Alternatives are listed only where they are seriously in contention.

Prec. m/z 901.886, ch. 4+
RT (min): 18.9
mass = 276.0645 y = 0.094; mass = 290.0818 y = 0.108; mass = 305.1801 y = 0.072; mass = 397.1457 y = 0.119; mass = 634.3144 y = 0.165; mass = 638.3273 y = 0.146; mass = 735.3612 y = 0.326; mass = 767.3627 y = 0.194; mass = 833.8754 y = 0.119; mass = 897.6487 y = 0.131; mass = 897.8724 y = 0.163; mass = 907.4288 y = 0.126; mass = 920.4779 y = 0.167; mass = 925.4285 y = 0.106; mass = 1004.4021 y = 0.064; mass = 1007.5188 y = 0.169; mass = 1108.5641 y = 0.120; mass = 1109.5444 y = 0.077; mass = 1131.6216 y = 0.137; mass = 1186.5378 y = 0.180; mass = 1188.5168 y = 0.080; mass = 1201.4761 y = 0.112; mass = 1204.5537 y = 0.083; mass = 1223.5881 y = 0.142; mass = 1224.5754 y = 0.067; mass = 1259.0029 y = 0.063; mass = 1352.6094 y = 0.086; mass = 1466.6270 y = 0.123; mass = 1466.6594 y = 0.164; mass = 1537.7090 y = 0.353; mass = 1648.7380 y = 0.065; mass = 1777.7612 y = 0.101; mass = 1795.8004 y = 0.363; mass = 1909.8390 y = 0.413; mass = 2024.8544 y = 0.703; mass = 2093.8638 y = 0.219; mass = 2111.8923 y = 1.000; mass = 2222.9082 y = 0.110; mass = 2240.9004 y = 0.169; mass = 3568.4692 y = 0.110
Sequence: QGGNGKIEGTFDC(+57.02)ESN(+0.98)NEEANEDTSGKTGSGQGTK (0.45); alternatively QGGNGKIEGTFDC(+57.02)ESNN(+0.98)EEANEDTSGKTGSGQGTK (0.35); alternatively QGGN(+0.98)GKIEGTFDC(+57.02)ESNNEEANEDTSGKTGSGQGTK (0.10)
Protein match: Uncharacterized protein (SMACR_05542, A0A8S9A1P9)
Taxon: Sordaria macrospora
Precursor neutral mass: 3603.515 Da
Explained peaks under the best match: y3 at 305.1801 | y7 at 634.3144 | y8 at 735.3612 | y10 at 920.4779 | y11 at 1007.5188 | y12 at 1108.5641 | y13 at 1223.5881 | y14 at 1352.6094 | y15 at 1466.6594 | y16 at 1537.7090 | y17^2 at 833.8754 | y18 at 1795.8004 | y19 at 1909.8390 | y20 at 2024.8544 | y21 at 2111.8923 | y22 at 2240.9004 | b12 at 1204.5537 | y17-H2O at 1648.7380 | y18-H2O at 1777.7612 | y21-H2O at 2093.8638 | y22-H2O at 2222.9082 | b5-NH3 at 397.1457 | b7-NH3 at 638.3273 | b8-NH3 at 767.3627 | b10-NH3 at 925.4285 | b12-H2O at 1186.5378 | internal DC(+57.02) at 276.0645 | internal C(+57.02)E at 290.0818

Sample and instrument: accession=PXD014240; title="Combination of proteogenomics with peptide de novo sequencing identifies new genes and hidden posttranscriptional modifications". In terms of species, the sample is from Sordaria macrospora. The digesting enzyme was trypsin.